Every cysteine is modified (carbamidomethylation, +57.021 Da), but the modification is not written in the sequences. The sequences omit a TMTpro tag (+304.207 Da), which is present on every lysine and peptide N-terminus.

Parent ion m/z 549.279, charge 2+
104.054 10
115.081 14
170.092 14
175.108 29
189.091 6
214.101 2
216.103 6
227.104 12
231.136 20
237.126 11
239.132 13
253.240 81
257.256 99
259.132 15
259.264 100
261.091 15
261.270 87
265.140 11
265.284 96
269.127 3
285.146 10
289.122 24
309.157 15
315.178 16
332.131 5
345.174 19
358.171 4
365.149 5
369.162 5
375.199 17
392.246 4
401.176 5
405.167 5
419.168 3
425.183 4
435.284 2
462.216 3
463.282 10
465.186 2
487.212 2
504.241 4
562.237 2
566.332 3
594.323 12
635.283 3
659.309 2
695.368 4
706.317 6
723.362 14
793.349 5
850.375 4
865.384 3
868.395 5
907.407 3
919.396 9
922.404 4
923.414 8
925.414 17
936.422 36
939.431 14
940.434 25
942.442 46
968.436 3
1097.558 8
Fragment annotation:
375.199,y3
504.241,y4
635.283,y5
706.317,y6
392.246,b1
463.282,b2
594.323,b3
723.362,b4
358.171,y3-NH3
487.212,y4-NH3
435.284,a2
566.332,a3
695.368,a4
1097.558,precursor
104.054,imm(M)
Sequence: SAMEAER
Confidence: highly likely
Mods: only the fixed ones | Calculated mass: 1096.5507 Da | Share of listed intensity explained: 10% | Bonds covered: 4 of 6 | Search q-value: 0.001 | From protein: Dolichyl-diphosphooligosaccharide--protein glycosyltransferase subunit 1 (Rpn1, G3HID0) | Protein positions: 567-573 | Neutral mass: 1096.543 Da

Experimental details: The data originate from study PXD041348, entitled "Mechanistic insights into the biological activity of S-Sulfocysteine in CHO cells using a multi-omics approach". Sample from Cricetulus griseus. Recorded for this sample: run type: fraction series; strain: CHO-K1 GS; material: cells; extract: tryptic peptides, high pH reversed-phase fraction; fraction: fraction 1. The protein sample was treated with trypsin for digestion. For these measurements the instrument was timsTOF Pro.